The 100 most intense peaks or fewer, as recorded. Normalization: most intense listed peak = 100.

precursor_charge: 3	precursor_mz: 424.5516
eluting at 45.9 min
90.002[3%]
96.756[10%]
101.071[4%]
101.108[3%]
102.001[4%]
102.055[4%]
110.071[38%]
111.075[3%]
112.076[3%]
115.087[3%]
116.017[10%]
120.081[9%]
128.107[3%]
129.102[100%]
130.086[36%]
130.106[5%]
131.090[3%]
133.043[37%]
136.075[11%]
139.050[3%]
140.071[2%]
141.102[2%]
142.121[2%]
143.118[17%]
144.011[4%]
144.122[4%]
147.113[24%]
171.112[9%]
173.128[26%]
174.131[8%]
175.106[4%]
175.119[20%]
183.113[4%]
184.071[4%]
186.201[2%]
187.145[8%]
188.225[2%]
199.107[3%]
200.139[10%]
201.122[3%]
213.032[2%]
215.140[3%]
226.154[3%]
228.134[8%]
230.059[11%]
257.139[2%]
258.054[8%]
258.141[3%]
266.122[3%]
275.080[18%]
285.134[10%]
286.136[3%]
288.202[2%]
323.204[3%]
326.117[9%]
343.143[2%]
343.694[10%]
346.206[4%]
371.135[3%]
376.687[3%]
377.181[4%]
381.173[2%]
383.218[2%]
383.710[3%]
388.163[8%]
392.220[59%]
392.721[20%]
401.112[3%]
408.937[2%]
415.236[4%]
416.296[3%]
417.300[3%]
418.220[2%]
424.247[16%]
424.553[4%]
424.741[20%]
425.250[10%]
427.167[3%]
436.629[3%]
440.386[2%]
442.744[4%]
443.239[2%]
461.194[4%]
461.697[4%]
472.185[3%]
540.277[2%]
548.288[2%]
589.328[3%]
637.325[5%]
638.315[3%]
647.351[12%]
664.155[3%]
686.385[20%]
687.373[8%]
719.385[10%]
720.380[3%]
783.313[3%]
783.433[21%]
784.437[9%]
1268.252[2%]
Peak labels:
| m/z | ion |
|---|---|
| 147.113 | y_1+ |
| 346.206 | y_3+ |
| 589.328 | y_5+ |
| 686.385 | y_6+ |
| 343.694 | y_6++ |
| 783.433 | y_7+ |
| 392.220 | y_7++ |
| 442.744 | y_8++ |
| 275.080 | b_2+ |
| 388.163 | b_3+ |
| 129.102 | y_1-H2O+ |
| 130.086 | y_1-NH3+ |
| 258.141 | y_2-NH3+ |
| 383.218 | y_7-H2O++ |
| 383.710 | y_7-NH3++ |
| 258.054 | b_2-NH3+ |
| 371.135 | b_3-NH3+ |
| 472.185 | b_4-NH3+ |
| 133.043 | a_1+ |
| 424.553 | precursor+++ |
| 323.204 | int PPK |
| 540.277 | int PKDAQ |
| 637.325 | int PPKDAQ |
| 101.071 | imm Q |
| 101.108 | imm K |
| 130.106 | y_1-H2O+ 13C |
| 131.090 | y_1-NH3+ 13C |
| 392.721 | y_7++ 13C |
| 784.437 | y_7+ 13C |
Likeliest peptide: C(cam)NLTPPKDAQK (confident)
PTMs: carbamidomethylation on C1
Formula: C53H90N16O18S
Explained intensity: 49%
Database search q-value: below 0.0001
Protein match: Dolichyl-diphosphooligosaccharide--protein glycosyltransferase subunit 2 (TRIADDRAFT_64329, B3SAA0)
Residues: 97-107

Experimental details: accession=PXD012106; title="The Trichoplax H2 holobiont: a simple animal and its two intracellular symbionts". The sample was sourced from Trichoplax sp. H2. Sample details: material: whole animals. Enzyme used for proteolysis: trypsin. Instrument: Q Exactive; fragmentation: HCD.